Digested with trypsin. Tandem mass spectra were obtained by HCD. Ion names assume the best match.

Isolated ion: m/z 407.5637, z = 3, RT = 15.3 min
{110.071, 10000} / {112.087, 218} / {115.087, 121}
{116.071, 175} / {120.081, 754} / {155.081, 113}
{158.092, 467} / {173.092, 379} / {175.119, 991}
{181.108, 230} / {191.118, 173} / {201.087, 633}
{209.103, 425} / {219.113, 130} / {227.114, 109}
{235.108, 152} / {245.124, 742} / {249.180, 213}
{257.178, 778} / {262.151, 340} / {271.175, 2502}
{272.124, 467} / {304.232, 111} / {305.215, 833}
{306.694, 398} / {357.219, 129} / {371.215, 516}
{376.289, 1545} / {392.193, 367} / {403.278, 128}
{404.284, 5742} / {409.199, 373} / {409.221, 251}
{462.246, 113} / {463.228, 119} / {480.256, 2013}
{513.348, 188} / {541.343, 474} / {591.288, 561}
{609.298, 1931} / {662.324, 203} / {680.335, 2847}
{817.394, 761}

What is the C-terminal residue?
The residue is arginine (R).

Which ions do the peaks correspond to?
| m/z | ion |
|---|---|
| 175.119 | y1 +R |
| 262.151 | y2 +S |
| 409.221 | y3 +F |
| 480.256 | y4 +A |
| 609.298 | y5 +E |
| 680.335 | y6 +A |
| 817.394 | y7 +H |
| 409.199 | y7^2+ |
| 404.284 | b1 +[TMTpro]-V |
| 541.343 | b2 +H |
| 271.175 | b2^2+ |
| 306.694 | b3^2+ +A |
| 371.215 | b4^2+ +E |
| 158.092 | y1-NH3 |
| 245.124 | y2-NH3 |
| 392.193 | y3-NH3 |
| 462.246 | y4-H2O |
| 463.228 | y4-NH3 |
| 591.288 | y5-H2O |
| 662.324 | y6-H2O |
| 376.289 | a1 |
| 513.348 | a2 |
| 173.092 | internal AE-CO |
| 181.108 | internal HA-CO |
| 191.118 | internal AF-CO |
| 201.087 | internal AE |
| 209.103 | internal HA |
| 219.113 | internal AF |
| 235.108 | internal FS |
| 272.124 | internal AEA |
| 110.071 | imm H |
| 112.087 | imm R-NH3 |
| 120.081 | imm F |
| 305.215 | intact tag |

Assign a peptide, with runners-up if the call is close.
{"[TMTpro]-VHAEAFSR": 0.99}